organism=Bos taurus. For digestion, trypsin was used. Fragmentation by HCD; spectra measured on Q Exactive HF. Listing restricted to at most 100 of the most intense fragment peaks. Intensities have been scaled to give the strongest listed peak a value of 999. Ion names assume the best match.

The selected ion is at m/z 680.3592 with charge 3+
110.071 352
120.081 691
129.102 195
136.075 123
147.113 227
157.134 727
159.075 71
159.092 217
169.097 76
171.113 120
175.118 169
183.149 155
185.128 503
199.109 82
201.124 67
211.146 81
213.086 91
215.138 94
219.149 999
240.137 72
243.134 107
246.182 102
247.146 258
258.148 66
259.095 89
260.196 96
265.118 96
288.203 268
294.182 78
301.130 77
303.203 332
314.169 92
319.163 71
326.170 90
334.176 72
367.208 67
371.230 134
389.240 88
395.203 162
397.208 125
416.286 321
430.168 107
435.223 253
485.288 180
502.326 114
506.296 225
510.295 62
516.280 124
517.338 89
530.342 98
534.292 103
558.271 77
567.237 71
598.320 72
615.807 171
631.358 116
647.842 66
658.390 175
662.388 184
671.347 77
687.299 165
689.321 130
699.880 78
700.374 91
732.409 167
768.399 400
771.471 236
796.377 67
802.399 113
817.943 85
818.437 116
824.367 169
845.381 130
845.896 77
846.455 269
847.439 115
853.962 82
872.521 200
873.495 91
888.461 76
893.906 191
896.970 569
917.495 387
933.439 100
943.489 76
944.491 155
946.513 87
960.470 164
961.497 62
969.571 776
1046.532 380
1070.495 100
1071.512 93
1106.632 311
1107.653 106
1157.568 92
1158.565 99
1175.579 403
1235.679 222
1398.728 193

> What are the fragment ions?
y1 +R: 175.118
y2 +L: 288.203
y5 +QIE: 658.390
y6 +I: 771.471
y7 +T: 872.521
y8 +P: 969.571
y8^2: 485.288
y9 +H: 1106.632
y10 +E: 1235.679
y11 +Y: 1398.728
y11^2: 699.880
y12^2 +H: 768.399
y13^2 +V: 817.943
y15^2 +SA: 896.970
y15^3: 598.320
y16^2 +V: 946.513
b2 +FV: 247.146
b3 +S: 334.176
b8: 933.439
b9 +H: 1070.495
y15-NH3^2: 888.461
a2: 219.149
int. SAVH: 395.203
int. HYE: 430.168
immonium H: 110.071
immonium F: 120.081
immonium Y: 136.075

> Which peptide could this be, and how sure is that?
FVSAVHYEHPTIQIELR, 99%
Likely co-fragmented peptide: ALEEANTELELK, charge 2, m/z 680.35; its peaks: y1 147.113, b2 185.128, y2 260.196, b3 314.169, y3 389.240, y4 502.326, y6 732.409, y7 846.455, y8 917.495, y9 1046.532, y10 1175.579